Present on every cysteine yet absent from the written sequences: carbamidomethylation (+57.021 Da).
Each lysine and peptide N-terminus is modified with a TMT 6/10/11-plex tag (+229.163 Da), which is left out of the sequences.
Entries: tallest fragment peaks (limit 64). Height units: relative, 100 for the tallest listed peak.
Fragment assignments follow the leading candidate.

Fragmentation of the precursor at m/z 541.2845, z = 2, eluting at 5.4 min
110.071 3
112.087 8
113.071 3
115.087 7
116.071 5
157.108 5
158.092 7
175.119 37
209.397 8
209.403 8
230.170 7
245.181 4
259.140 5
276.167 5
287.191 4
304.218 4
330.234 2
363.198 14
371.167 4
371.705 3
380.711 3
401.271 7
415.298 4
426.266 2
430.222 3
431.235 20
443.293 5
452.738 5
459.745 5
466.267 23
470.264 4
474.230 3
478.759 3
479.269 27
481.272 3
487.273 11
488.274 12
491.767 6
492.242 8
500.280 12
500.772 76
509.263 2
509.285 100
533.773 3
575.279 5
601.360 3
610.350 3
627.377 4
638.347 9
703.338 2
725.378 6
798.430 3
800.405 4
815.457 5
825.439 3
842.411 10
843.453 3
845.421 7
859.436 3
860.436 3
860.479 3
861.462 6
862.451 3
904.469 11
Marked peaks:
- 175.119: y1 +R
- 276.167: y2 +T
- 363.198: y3 +S
- 492.242: y4 +E
- 287.191: b1 +G
- 443.293: b2 +R
- 157.108: y1-H2O
- 158.092: y1-NH3
- 259.140: y2-NH3
- 474.230: y4-H2O
- 575.279: y5-CH4SO
- 426.266: b2-NH3
- 843.453: b6-CH4SO
- 415.298: a2
- 509.285: parent-CH4SO²⁺
- 112.087: Imm-R-NH3
- 230.170: whole tag
Ranked matches: {"GRM[Oxidation]ESTR": "99%"}
PTMs: oxidation on M3
Formula: C39[13C]4H77N14[15N]O15S
Error: -0.4 ppm
Bond coverage: 6 of 6
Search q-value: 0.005
Source protein: Glutathione S-transferase A1 (GSTA1, P08263)
Residues whose order the peaks leave open: none

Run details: Sample: Homo sapiens. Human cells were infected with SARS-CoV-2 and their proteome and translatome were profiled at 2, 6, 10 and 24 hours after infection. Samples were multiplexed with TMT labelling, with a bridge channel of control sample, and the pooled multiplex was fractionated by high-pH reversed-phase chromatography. Recorded for this sample: run type: fraction series; material: cells; fraction: 2. Proteolytic enzyme: trypsin. Spectra were acquired by HCD fragmentation; the instrument was Q Exactive HF.